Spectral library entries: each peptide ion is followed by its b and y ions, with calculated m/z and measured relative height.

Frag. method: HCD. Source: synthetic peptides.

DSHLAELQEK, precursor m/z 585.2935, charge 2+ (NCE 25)
```
147.113,16 [y1]
203.066,2 [b2]
276.155,11 [y2]
340.125,45 [b3]
404.214,7 [y3]
453.209,37 [b4]
484.264,100 [y8(2+)]
517.298,13 [y4]
524.246,16 [b5]
527.780,38 [y9(2+)]
646.341,17 [y5]
653.289,12 [b6]
717.378,62 [y6]
766.373,9 [b7]
830.462,42 [y7]
894.432,10 [b8]
967.521,5 [y8]
1023.474,8 [b9]
```

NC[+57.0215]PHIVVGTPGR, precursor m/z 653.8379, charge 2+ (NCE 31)
```
175.119,7 [y1]
275.081,30 [b2]
329.193,14 [y3]
372.134,4 [b3]
430.241,5 [y4]
468.275,29 [y9(2+)]
487.262,36 [y5]
509.193,23 [b4]
516.801,86 [y10(2+)]
586.331,42 [y6]
596.816,9 [y11(2+)]
622.277,18 [b5]
685.399,100 [y7]
721.345,10 [b6]
798.483,68 [y8]
820.413,5 [b7]
935.542,22 [y9]
978.483,2 [b9]
1032.595,78 [y10]
```

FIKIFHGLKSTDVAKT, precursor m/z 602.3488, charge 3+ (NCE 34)
```
120.066,69 [y1]
248.160,100 [y2]
261.160,42 [b2]
319.198,24 [y3]
389.255,30 [b3]
393.737,9 [b6(2+)]
418.266,21 [y4]
422.247,16 [b7(2+)]
502.339,31 [b4]
533.293,9 [y5]
542.837,11 [b9(2+)]
578.820,16 [y11(2+)]
586.353,5 [b10(2+)]
634.341,13 [y6]
652.354,18 [y12(2+)]
694.390,35 [b12(2+)]
708.896,19 [y13(2+)]
721.373,26 [y7]
743.924,18 [b13(2+)]
772.943,64 [y14(2+)]
779.443,16 [b14(2+)]
786.466,20 [b6]
829.485,9 [y15(2+)]
843.488,9 [b7]
843.490,9 [b15(2+)]
849.468,15 [y8]
956.572,14 [b8]
1019.573,19 [y10]
1084.667,7 [b9]
```

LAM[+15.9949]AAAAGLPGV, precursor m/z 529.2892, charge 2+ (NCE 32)
```
118.086,5 [y1]
175.108,3 [y2]
185.128,4 [b2]
272.160,100 [y3]
332.164,2 [b3]
385.245,1 [y4]
403.201,3 [b4]
474.238,4 [b5]
513.303,1 [y6]
545.275,5 [b6]
616.312,2 [b7]
673.334,14 [b8]
786.418,3 [b9]
```

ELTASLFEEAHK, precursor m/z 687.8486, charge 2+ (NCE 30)
```
147.113,43 [y1]
243.134,50 [b2]
284.172,24 [y2]
344.182,19 [b3]
480.743,17 [y8(2+)]
484.251,39 [y4]
502.251,8 [b5]
516.261,16 [y9(2+)]
566.785,31 [y10(2+)]
613.294,40 [y5]
623.327,13 [y11(2+)]
760.362,91 [y6]
873.446,47 [y7]
960.479,100 [y8]
1031.516,51 [y9]
1132.563,65 [y10]
```

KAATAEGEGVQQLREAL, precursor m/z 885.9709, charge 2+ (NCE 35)
```
132.102,4 [y1]
200.139,18 [b2]
203.139,2 [y2]
271.176,37 [b3]
372.224,18 [b4]
443.261,18 [b5]
488.283,27 [y4]
572.304,19 [b6]
601.367,22 [y5]
629.325,6 [b7]
642.333,1 [b13(2+)]
720.384,7 [b14(2+)]
729.425,25 [y6]
758.368,12 [b8]
784.905,7 [b15(2+)]
815.389,6 [b9]
820.424,9 [b16(2+)]
857.484,42 [y7]
914.458,10 [b10]
956.552,11 [y8]
1013.574,78 [y9]
1042.516,7 [b11]
1142.616,20 [y10]
1170.575,3 [b12]
1199.638,100 [y11]
1328.680,50 [y12]
1399.718,32 [y13]
1500.765,13 [y14]
1571.802,6 [y15]
```

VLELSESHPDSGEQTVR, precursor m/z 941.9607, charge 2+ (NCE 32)
```
175.119,7 [y1]
213.160,18 [b2]
274.187,1 [y2]
342.202,22 [b3]
375.235,2 [y3]
455.286,5 [b4]
494.738,2 [y9(2+)]
503.294,6 [y4]
542.318,3 [b5]
554.269,6 [b10(2+)]
563.268,7 [y10(2+)]
597.786,1 [b11(2+)]
606.784,4 [y11(2+)]
632.336,1 [y5]
671.305,3 [y12(2+)]
689.358,4 [y6]
714.821,11 [y13(2+)]
758.393,4 [b7]
771.363,13 [y14(2+)]
776.390,25 [y7]
835.884,11 [y15(2+)]
891.417,6 [y8]
892.427,7 [y16(2+)]
895.452,9 [b8]
988.469,100 [y9]
992.505,1 [b9]
1107.532,4 [b10]
1125.528,16 [y10]
1194.564,2 [b11]
1212.560,16 [y11]
1341.603,7 [y12]
1380.628,1 [b13]
1428.635,15 [y13]
1508.686,1 [b14]
1541.719,4 [y14]
1609.734,1 [b15]
1670.762,3 [y15]
1708.802,1 [b16]
```

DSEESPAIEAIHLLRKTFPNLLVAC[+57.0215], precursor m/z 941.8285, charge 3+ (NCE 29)
```
179.048,79 [y1]
203.066,16 [b2]
250.086,44 [y2]
332.109,23 [b3]
461.151,18 [b4]
548.183,14 [b5]
786.418,15 [y7]
998.064,12 [y17(2+)]
1054.606,14 [y18(2+)]
1138.651,100 [y20(2+)]
1182.167,67 [y21(2+)]
1238.166,17 [b22(2+)]
1246.688,33 [y22(2+)]
```

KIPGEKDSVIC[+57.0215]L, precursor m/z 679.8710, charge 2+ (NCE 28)
```
132.102,2 [y1]
242.186,33 [b2]
292.133,63 [y2]
339.239,1 [b3]
405.217,9 [y3]
477.766,1 [b9(2+)]
525.303,3 [b5]
534.308,2 [b10(2+)]
559.282,56 [y10(2+)]
591.317,1 [y5]
614.324,4 [b11(2+)]
615.824,5 [y11(2+)]
653.398,1 [b6]
768.425,1 [b7]
834.439,3 [y7]
954.525,9 [b9]
963.482,1 [y8]
1020.503,4 [y9]
1067.609,19 [b10]
1117.556,100 [y10]
1230.640,3 [y11]
```

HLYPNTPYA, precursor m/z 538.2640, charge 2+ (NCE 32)
```
251.150,35 [b2]
253.118,25 [y2]
350.171,80 [y3]
363.682,15 [b6(2+)]
414.214,69 [b3]
625.309,38 [b5]
726.357,100 [b6]
```

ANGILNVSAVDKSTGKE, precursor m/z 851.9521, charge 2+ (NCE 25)
```
148.060,15 [y1]
243.109,30 [b3]
333.177,15 [y3]
356.193,38 [b4]
649.352,35 [y6]
674.359,38 [y13(2+)]
682.388,42 [b7]
759.412,49 [y15(2+)]
764.378,22 [y7]
778.426,43 [b16(2+)]
863.447,21 [y8]
934.484,35 [y9]
1021.516,100 [y10]
1120.584,38 [y11]
1234.627,61 [y12]
1347.711,46 [y13]
```

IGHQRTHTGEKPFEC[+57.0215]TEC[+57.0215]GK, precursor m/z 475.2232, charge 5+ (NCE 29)
```
147.113,22 [y1]
171.113,6 [b2]
204.134,32 [y2]
364.165,100 [y3]
377.647,5 [y6(2+)]
415.723,12 [b7(2+)]
448.237,8 [b12(3+)]
493.208,42 [y4]
497.260,7 [b13(3+)]
540.274,38 [b14(3+)]
559.279,27 [b10(2+)]
593.618,31 [b15(3+)]
594.255,32 [y5]
594.259,32 [y15(3+)]
627.300,14 [b16(3+)]
670.315,11 [b17(3+)]
688.979,12 [y17(3+)]
721.308,11 [y12(2+)]
754.286,14 [y6]
```